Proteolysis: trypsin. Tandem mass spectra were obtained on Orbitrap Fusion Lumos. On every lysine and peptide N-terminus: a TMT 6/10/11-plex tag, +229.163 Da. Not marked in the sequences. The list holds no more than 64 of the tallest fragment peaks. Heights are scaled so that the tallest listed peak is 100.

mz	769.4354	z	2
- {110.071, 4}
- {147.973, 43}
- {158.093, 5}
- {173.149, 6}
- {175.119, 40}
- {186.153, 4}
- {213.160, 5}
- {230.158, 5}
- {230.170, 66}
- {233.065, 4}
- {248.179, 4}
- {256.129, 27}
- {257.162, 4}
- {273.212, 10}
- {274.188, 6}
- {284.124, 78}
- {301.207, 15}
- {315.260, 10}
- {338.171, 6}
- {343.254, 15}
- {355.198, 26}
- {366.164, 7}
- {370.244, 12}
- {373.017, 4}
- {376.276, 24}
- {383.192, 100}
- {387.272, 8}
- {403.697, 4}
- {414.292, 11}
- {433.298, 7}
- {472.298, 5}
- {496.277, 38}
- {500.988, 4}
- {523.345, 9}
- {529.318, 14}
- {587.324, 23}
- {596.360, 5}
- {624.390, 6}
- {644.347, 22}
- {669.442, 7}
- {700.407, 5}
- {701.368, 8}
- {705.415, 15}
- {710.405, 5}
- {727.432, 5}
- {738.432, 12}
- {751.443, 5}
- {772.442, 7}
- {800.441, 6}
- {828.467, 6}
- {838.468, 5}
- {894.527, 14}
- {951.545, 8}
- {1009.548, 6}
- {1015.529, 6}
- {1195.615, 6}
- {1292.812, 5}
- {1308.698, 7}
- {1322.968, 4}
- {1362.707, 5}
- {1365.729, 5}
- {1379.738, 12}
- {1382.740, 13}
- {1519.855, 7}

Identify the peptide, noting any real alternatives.
AIDDGVNTFK (confidence 0.99)

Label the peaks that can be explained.
whole tag at 230.170; a1 at 273.212; b1 at 301.207; y1 at 376.276; b2 at 414.292; y7-H2O++ at 496.277; y2 at 523.345; b3 at 529.318; y3 at 624.390; b4 at 644.347; b5 at 701.368; y4 at 738.432; a6 at 772.442; b6 at 800.441; y6 at 894.527; y7 at 1009.548; b8 at 1015.529

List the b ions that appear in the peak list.
b1, b2, b3, b4, b5, b6 and b8.

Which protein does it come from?
T-complex protein 1 subunit theta (CCT8, A0A8I3P949), residues 547 to 556; the same sequence is also encoded elsewhere (other genes: 6).

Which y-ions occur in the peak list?
y1, y2, y3, y4, y6 and y7.

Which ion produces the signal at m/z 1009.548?
The signal at m/z 1009.548 corresponds to y7, namely the last 7 residues (DGVNTFK), charge 1+.